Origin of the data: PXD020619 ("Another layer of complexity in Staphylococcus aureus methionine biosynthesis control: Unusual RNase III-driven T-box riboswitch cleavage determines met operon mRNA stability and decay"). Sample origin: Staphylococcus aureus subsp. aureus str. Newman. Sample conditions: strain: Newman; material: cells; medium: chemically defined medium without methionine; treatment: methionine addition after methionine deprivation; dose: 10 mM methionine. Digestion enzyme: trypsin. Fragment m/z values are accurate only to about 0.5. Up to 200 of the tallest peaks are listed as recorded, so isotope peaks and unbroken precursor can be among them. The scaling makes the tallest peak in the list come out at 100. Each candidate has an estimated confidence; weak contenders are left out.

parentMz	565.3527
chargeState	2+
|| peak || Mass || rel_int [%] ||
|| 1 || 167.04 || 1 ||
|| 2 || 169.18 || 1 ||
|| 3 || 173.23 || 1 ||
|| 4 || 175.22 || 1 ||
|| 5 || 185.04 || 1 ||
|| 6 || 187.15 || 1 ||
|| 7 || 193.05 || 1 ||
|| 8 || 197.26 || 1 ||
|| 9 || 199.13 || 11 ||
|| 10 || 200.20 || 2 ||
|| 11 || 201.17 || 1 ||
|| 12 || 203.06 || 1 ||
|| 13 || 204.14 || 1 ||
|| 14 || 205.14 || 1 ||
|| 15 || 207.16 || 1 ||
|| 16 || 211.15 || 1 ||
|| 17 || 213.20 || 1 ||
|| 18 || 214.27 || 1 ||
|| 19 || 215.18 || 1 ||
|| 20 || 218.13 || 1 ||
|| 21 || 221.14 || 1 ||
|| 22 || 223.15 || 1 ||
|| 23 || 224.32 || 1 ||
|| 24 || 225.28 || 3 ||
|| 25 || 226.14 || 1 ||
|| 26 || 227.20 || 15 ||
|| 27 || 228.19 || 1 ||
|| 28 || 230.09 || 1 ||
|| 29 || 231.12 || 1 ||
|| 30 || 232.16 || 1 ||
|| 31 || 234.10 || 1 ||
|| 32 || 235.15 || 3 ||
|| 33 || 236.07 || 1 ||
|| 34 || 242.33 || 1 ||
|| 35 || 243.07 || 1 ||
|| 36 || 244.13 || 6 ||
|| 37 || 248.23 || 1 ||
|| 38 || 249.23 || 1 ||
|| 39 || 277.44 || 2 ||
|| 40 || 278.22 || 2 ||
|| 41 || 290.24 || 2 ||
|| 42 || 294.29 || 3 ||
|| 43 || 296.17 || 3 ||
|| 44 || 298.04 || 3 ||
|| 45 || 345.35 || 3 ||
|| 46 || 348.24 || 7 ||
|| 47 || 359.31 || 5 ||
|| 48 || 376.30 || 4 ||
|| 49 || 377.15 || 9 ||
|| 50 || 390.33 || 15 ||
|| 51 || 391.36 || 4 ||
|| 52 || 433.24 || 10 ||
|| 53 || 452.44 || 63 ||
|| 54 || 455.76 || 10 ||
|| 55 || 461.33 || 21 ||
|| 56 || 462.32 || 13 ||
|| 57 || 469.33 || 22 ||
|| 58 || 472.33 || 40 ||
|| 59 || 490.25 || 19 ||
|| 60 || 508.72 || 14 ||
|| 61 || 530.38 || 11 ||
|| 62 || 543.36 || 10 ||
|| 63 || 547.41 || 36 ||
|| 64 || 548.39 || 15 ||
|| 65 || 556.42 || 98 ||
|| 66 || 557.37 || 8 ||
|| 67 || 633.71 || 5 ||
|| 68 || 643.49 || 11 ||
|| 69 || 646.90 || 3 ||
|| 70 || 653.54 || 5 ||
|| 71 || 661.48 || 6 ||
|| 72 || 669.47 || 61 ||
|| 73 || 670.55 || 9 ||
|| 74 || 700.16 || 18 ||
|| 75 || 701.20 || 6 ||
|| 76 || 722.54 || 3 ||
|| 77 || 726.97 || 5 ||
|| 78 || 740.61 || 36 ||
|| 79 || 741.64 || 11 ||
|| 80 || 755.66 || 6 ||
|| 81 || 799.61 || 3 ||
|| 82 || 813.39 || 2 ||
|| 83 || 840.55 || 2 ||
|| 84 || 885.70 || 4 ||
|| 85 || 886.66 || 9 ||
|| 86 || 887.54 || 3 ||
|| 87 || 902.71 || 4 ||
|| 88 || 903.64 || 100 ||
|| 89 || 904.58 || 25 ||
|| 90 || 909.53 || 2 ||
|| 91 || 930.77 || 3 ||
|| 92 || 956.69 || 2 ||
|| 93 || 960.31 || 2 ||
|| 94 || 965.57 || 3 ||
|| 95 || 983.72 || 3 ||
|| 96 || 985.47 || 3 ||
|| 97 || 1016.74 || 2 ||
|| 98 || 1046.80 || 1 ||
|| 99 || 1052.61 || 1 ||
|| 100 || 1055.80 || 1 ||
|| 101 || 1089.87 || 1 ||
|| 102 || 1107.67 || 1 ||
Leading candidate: IIYAISPKPK [99%]
Mods: none; Error: +0.1 ppm; Matched intensity: 53%; Backbone bonds with an ion: 7 of 9; Protein's organism: Staphylococcus aureus; Cleavage: one end was not made by the enzyme; Residues whose order the peaks leave open: I5-S6, P7-K8
Interpreted peaks: a2 (199.13); b2 (227.20); y2 (244.13); b3 (390.33); b3 M+1 (391.36); a4 (433.24); y8++ (452.44); b4 (461.33); y4 (469.33); y9++ (508.72); b6-H2O (643.49); b6 (661.48); y6 (669.47); y6 M+1 (670.55); y7-H2O (722.54); y7 (740.61); y7 M+1 (741.64); b8 (886.66); b8 M+1 (887.54); y8 (903.64); y8 M+1 (904.58); b9-H2O (965.57); b9 (983.72); y9 (1016.74)